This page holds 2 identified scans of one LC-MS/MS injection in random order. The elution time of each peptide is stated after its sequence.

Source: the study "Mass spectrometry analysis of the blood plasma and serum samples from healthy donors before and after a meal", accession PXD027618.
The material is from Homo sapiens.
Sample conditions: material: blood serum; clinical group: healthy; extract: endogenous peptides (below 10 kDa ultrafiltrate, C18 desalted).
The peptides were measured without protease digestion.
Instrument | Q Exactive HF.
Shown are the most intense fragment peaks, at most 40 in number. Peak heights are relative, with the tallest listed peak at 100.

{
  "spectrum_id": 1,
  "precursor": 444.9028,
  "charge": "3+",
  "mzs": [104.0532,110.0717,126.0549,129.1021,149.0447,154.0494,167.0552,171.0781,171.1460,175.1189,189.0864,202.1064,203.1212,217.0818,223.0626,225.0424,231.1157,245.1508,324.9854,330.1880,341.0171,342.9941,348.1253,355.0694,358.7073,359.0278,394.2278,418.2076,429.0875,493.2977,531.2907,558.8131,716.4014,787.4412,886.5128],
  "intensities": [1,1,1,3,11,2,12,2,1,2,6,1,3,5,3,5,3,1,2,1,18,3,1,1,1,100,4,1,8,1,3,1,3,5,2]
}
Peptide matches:
1. SEMVVAGKLQDR (0.99)
Peak annotations: a2 at 189.0864 | b2 at 217.0818 | y7 at 787.4412 | y7 2+ at 394.2278 | y6 at 716.4014 | y4 at 531.2907 | y8 at 886.5128 | y1 at 175.1189 | y9 2+ at 493.2977 | y6 2+ at 358.7073 | y3 at 418.2076 | Imm-M at 104.0532 | y10 2+ at 558.8131 | b3 at 348.1253
RT: 22.4 min

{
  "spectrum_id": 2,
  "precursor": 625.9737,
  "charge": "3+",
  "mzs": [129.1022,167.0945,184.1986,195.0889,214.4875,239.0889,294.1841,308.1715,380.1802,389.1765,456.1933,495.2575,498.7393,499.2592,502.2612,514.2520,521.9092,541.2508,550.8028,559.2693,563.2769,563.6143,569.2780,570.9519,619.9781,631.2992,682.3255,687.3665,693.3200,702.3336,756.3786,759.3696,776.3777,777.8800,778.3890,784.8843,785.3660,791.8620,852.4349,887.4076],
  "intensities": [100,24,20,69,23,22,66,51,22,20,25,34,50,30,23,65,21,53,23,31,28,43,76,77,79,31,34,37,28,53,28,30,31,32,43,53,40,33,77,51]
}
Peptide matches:
1. LGHGHEQQHGLGHGHKF (0.99)
Peak annotations: parent-H2O 3+ at 619.9781 | y8 at 852.4349 | y15 3+ at 569.2780 | int GH at 195.0889 | y2 at 294.1841 | b10 2+ at 541.2508 | y14 2+ at 784.8843 | b8 at 887.4076 | b3 at 308.1715 | y7-NH3 at 778.3890 | y9 2+ at 495.2575 | b15 2+ at 791.8620 | y14-NH3 2+ at 776.3777 | b6 at 631.2992 | y13 2+ at 756.3786 | int GH-CO at 167.0945 | b5 at 502.2612 | b7 2+ at 380.1802
RT: 12.7 min